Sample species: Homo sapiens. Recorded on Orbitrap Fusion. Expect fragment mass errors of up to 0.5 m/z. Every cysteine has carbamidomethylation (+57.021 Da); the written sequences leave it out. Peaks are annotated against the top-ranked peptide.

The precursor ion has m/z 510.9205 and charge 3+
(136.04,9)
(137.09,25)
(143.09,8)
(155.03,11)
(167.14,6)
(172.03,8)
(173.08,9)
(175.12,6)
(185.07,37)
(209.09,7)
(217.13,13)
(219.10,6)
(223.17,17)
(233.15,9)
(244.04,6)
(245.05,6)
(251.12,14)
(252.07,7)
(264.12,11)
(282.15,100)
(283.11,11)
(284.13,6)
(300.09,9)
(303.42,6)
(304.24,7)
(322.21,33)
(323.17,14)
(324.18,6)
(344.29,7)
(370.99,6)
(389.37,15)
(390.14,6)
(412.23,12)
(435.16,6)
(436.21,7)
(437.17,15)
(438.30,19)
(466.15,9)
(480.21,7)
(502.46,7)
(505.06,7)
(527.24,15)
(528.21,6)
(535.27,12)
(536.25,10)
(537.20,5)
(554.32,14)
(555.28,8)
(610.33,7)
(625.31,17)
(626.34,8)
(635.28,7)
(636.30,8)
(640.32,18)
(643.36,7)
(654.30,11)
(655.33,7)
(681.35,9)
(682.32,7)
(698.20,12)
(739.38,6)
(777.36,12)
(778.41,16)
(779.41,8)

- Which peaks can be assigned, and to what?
  y1 +R[Label:13C(6)15N(4)] 185.07; y3 +QV 412.23; y4 +D 527.24; y4²⁺ 264.12; y5 +I 640.32; y6 +H 777.36; y6²⁺ 389.37; b5 554.32; y1-H2O 167.14; b8-H2O²⁺ 437.17; y4 iso1 528.21

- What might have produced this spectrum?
  K[Label:13C(6)15N(2)]GNMDEAHIDQVR[Label:13C(6)15N(4)] (99%)